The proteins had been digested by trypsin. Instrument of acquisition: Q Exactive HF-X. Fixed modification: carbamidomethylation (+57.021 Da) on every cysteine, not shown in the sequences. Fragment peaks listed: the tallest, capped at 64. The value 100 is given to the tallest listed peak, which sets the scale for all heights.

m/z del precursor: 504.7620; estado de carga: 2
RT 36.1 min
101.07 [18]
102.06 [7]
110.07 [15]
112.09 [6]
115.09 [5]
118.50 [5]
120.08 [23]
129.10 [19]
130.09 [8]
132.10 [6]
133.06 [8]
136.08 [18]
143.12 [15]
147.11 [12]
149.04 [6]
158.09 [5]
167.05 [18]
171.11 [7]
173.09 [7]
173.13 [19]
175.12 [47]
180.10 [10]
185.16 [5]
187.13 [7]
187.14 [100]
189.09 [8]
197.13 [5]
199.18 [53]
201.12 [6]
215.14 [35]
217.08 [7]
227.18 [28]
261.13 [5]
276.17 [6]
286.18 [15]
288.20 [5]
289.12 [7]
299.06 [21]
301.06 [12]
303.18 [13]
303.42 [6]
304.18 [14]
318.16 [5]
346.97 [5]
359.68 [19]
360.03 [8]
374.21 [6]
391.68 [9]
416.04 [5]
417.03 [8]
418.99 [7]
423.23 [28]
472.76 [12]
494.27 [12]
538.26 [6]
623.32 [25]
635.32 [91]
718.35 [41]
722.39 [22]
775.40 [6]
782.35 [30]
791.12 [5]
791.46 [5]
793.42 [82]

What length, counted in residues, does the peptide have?
A total of 8 residues.

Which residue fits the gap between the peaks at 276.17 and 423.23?
Observed 147.06, residue mass 147.07, matched to phenylalanine (F).

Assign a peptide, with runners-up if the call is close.
LIM[+15.9949]PDFTR
Estimated confidence: 0.99

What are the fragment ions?
imm. R-17 at 112.09, imm. F at 120.08, y1-17 at 158.09, y1 at 175.12, a2 at 199.18, b2 at 227.18, y2 at 276.17, y5(2+) at 318.16, y6-64(2+) at 359.68, b3 at 374.21, y6(2+) at 391.68, y3 at 423.23, p-64(2+) at 472.76, y4 at 538.26, y5 at 635.32, y6-64 at 718.35, y6 at 782.35
Likely co-fragmented peptide: TLAVETFAR, 2+, precursor 504.28. Ions: b2 at 215.14, b3 at 286.18, y4 at 494.27, y5 at 623.32, y6 at 722.39, y7 at 793.42